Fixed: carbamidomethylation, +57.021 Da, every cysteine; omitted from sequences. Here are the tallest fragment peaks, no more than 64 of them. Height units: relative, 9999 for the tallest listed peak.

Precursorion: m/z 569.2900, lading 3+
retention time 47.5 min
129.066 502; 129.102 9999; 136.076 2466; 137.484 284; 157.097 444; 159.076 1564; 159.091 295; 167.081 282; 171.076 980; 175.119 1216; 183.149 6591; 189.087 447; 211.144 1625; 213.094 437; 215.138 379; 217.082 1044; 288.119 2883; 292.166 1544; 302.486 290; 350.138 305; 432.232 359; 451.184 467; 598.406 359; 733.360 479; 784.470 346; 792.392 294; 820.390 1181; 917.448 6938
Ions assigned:
| m/z | ion |
|---|---|
| 136.076 | Y immonium |
| 159.076 | int. TG |
| 159.091 | W immonium |
| 171.076 | int. ST-H2O |
| 175.119 | y1 |
| 183.149 | a2 |
| 189.087 | int. ST |
| 211.144 | b2 |
| 215.138 | int. LT |
| 288.119 | int. TGE |
| 292.166 | int. YK |
| 432.232 | y3 |
| 451.184 | int. TGEY |
| 733.360 | y6 |
| 820.390 | y7 |
| 917.448 | y8 |
Sequence: PLTGEYKPSTAEWAR [90%]
Calculated monoisotopic mass: 1704.8471 Da; Precursor mass error: +0.6 ppm; Matched intensity: 67%; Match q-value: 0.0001

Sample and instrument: Taxonomy: Microbacterium sp. LEw-1055. Digestion protease: trypsin. Recorded on Q Exactive HF.